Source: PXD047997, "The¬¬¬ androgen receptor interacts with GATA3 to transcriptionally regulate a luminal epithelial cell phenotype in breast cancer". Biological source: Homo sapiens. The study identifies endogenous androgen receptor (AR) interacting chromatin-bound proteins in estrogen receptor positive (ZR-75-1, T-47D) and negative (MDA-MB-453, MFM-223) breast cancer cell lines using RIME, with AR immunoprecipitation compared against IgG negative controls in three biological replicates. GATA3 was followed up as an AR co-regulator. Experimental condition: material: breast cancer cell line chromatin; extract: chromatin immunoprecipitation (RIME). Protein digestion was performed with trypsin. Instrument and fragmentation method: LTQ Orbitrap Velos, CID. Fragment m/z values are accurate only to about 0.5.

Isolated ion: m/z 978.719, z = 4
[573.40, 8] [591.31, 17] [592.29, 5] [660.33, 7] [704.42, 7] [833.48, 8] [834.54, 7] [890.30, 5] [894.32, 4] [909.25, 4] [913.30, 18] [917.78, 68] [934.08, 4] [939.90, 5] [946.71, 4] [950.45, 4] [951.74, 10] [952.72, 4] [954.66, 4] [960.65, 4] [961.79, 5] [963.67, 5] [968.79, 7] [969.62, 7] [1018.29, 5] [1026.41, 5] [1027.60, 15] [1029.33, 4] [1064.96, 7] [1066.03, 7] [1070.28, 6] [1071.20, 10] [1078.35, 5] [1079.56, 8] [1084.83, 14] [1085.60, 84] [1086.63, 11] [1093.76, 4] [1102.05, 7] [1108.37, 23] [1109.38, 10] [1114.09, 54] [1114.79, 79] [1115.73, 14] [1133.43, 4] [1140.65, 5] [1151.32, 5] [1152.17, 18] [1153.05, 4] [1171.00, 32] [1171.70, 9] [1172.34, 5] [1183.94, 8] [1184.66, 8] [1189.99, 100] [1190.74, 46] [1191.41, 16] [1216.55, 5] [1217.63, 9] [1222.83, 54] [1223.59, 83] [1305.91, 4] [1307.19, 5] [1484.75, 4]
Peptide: VFVGGLSPDTSEEQIKEYFGAFGEIENIELPMDTK and a sodium ion in place of a proton (+21.982 Da), position not fixed by the fragments, low
Measured neutral mass: 3910.847 Da
Explained peaks:
m/z 1114.09: y29+++
m/z 1222.83: y21++
m/z 1171.00: y31+++
m/z 591.31: y5
m/z 951.74: y24+++
m/z 1171.70: b12-H2O or y10-H2O
m/z 573.40: b6 or y5-H2O
m/z 833.48: y7
m/z 704.42: y6
m/z 592.29: y5 isotope
m/z 946.71: y8
m/z 1305.91: b24++